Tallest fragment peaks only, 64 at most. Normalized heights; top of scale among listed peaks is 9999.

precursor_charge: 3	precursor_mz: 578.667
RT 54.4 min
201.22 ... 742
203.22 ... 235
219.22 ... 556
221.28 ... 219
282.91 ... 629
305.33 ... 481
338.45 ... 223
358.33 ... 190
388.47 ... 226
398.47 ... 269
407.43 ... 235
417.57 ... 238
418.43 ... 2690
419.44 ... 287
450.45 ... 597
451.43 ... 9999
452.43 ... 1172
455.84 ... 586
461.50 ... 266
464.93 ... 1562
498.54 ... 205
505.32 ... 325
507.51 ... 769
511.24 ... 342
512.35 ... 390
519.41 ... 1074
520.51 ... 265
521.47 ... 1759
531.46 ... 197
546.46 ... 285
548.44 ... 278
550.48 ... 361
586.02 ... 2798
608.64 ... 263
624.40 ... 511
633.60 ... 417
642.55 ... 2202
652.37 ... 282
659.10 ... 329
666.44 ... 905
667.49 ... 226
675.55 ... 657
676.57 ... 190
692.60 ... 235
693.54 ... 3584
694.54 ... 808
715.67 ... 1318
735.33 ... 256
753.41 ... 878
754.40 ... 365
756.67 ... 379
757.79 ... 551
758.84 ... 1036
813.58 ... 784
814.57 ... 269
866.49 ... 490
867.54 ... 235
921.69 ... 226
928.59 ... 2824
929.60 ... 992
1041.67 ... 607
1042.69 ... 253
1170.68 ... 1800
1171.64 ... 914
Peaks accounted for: 282.91: y2²⁺ | 407.43: b4²⁺ | 418.43: b1 | 419.44: b1+i | 451.43: y1 | 452.43: y1+i | 455.84: b5-H2O²⁺ | 461.50: y5²⁺ | 464.93: b5²⁺ | 512.35: b6-H2O²⁺ | 519.41: b2 | 520.51: b2+i | 521.47: b6²⁺ | 546.46: y2-H2O | 586.02: b7²⁺ | 608.64: y7²⁺ | 642.55: b8²⁺ | 659.10: y8²⁺ | 666.44: b3 | 667.49: b3+i | 675.55: y3-H2O | 693.54: y3 | 694.54: y3+i | 813.58: b4 | 814.57: b4+i | 921.69: y5 | 928.59: b5 | 929.60: b5+i | 1041.67: b6 | 1042.69: b6+i | 1170.68: b7 | 1171.64: b7+i
Peptide matches:
- [+304.2054]-LTFM[+15.9949]DLELK[+304.2054] - 99%
Molecular formula: C65[13C]14H132N16[15N]2O22S; Matched intensity: 75%; Bonds covered: 8 of 8; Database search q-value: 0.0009; Residues whose order the peaks leave open: none

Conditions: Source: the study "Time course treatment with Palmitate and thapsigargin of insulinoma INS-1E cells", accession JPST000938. The specimen is from Rattus rattus. The sample: material: INS-1E insulinoma cells; strain: INS-1E. Peptides were generated by digestion with trypsin. Tandem mass spectra were obtained on LTQ Orbitrap Velos by means of CID fragmentation. The fragment scans are low resolution (about ±0.5 m/z).